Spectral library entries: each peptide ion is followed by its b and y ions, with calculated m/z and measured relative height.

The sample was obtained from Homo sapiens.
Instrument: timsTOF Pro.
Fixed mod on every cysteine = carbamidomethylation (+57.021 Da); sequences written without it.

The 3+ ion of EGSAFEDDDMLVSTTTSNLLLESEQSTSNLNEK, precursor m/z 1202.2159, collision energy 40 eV
276.155	87	y2
345.140	100	b4
390.198	48	y3
503.282	78	y4
704.357	70	y6
739.852	98	y13 2+
805.405	71	y7
851.305	38	b8
892.437	82	y8
1020.496	55	y9
1148.561	82	y21 2+
1210.457	72	b11

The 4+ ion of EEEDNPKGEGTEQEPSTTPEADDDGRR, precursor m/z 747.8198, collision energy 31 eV
388.242	61	y3
503.162	71	b4
503.268	36	y4
515.731	61	y9 2+
566.255	98	y10 2+
617.205	68	b5
658.268	46	b12 2+
660.295	73	y12 2+
708.821	90	y13 2+
773.342	57	y14 2+
786.818	88	b14 2+
837.372	79	y15 2+
980.928	100	y18 2+
1030.455	7	y9
1186.486	68	b11

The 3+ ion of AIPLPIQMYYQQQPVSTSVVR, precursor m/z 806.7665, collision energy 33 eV
282.181	98	b3
373.256	55	y3
395.265	51	b4
422.748	65	y8 2+
550.807	100	y10 2+
561.336	63	y5
605.402	43	b6
614.836	100	y11 2+
648.367	53	y6
733.461	100	b7
747.436	52	y7
843.419	50	y14 2+
844.489	75	y8
864.501	51	b8
907.449	41	y15 2+
972.547	61	y9
1012.517	20	y17 2+
1027.564	41	b9
1100.606	21	y10
1117.586	32	y19 2+
1190.628	76	b10
1228.664	36	y11
1318.686	36	b11

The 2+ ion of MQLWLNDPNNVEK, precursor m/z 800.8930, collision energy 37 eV
260.106	71	b2
276.155	20	y2
373.190	63	b3
375.224	38	y3
489.267	30	y4
559.270	98	b4
603.310	25	y5
672.354	36	b5
700.362	100	y6
786.397	27	b6
815.389	39	y7
901.424	20	b7
929.432	97	y8
1042.516	64	y9
1112.519	17	b9
1228.596	35	y10
1325.631	6	b11
1341.680	17	y11
1454.673	3	b12

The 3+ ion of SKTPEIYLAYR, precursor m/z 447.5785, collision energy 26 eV
317.182	44	b3
338.182	18	y2
409.219	98	y3
410.216	87	b7 2+
414.235	21	b4
522.303	66	y4
543.277	52	b5
627.348	12	y10 2+
656.361	24	b6
685.367	100	y5
798.451	21	y6
819.425	16	b7

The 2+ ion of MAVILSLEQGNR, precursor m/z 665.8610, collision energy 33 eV
203.085	18	b2
302.153	50	b3
346.183	22	y3
415.237	24	b4
474.242	22	y4
528.321	22	b5
603.284	44	y5
615.353	26	b6
716.369	18	y6
803.401	100	y7
916.485	58	y8
1029.569	40	y9
1128.637	14	y10
1199.674	15	y11

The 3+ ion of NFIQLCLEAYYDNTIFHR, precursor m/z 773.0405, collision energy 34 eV
312.178	83	y2
614.791	84	y9 2+
902.448	52	y7
971.959	66	y15 2+
1028.501	100	y16 2+
1428.654	84	y11

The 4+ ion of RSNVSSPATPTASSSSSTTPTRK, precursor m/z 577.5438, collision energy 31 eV
358.183	57	b3
400.206	44	b8 2+
450.730	47	b9 2+
457.252	100	b4
482.757	25	y9 2+
501.314	54	y4
526.273	61	y10 2+
544.284	38	b5
602.362	47	y5
631.316	48	b6
703.410	36	y6
704.357	45	y14 2+
728.369	8	b7
754.881	16	y15 2+
790.442	73	y7
799.406	35	b8
882.442	23	y18 2+
900.453	58	b9
1051.538	52	y10
1138.570	34	y11
1407.707	6	y14

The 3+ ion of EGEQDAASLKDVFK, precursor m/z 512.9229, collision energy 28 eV
294.181	54	y2
375.231	40	y6 2+
393.250	42	y3
418.747	57	y7 2+
454.266	52	y8 2+
489.785	89	y9 2+
508.277	43	y4
547.298	100	y10 2+
559.199	70	b5
611.327	43	y11 2+
636.372	87	y5
704.359	61	y13 2+
749.456	66	y6
836.488	27	y7
907.525	39	y8
978.562	40	y9
1093.589	4	y10